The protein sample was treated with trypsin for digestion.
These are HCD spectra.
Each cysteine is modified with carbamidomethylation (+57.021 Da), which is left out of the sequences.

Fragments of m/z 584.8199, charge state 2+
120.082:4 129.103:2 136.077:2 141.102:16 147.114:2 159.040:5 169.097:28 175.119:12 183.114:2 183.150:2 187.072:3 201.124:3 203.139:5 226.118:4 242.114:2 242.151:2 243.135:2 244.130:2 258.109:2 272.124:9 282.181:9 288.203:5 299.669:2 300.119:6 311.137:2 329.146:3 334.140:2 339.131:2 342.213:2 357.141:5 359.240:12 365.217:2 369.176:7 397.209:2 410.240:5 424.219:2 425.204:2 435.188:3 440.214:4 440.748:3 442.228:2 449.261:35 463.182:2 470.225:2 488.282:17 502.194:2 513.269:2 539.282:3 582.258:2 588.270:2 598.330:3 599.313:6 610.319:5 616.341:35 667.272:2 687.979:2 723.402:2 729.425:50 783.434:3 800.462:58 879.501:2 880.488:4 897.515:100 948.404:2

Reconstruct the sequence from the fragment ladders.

Precursor m/z 584.8199 at 2+ works out to 1167.625 Da neutral mass.

y-ion series, C-terminus onward, starting at 19.018 (water plus a proton):
y1 175.119: +156.101 = R
y2 288.203: +113.084 = L/I
y3 359.240: +71.037 = A
y4 488.282: +129.042 = E
y5 616.341: +128.059 = Q
y6 729.425: +113.084 = L/I
y7 800.462: +71.037 = A
y8 897.515: +97.053 = P
End of the y ladder to MH+: 271.12 = a gap, perhaps D + R

The b-ion series, read from the N-terminus, with a start of 1.007 (one proton):
b1 159.040: +158.033 = D with the terminal +43.01
b2 272.124: +113.084 = L/I
b3 369.176: +97.052 = P
b4 440.214: +71.038 = A

The peptide matched here is (carb)-DLPALQEALR; its mass is calculated as 1167.625 Da. Note that the steps do not separate L from I.

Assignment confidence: almost certain
Matched peaks:
m/z 141.102: int. PA-CO
m/z 159.040: b1
m/z 169.097: int. PA
m/z 175.119: y1
m/z 242.151: int. LQ
m/z 244.130: a2
m/z 258.109: int. QE
m/z 272.124: b2
m/z 282.181: int. LPA
m/z 288.203: y2
m/z 299.669: y5-H2O++
m/z 311.137: int. QEA-H2O
m/z 329.146: int. QEA
m/z 342.213: y3-NH3
m/z 359.240: y3
m/z 365.217: y6++
m/z 369.176: b3
m/z 410.240: int. PALQ
m/z 440.214: b4
m/z 440.748: y8-NH3++
m/z 442.228: int. ALQE
m/z 449.261: y8++
m/z 488.282: y4
m/z 539.282: int. PALQE
m/z 598.330: y5-H2O
m/z 599.313: y5-NH3
m/z 610.319: int. PALQEA
m/z 616.341: y5
m/z 729.425: y6
m/z 783.434: y7-NH3
m/z 800.462: y7
m/z 879.501: y8-H2O
m/z 880.488: y8-NH3
m/z 897.515: y8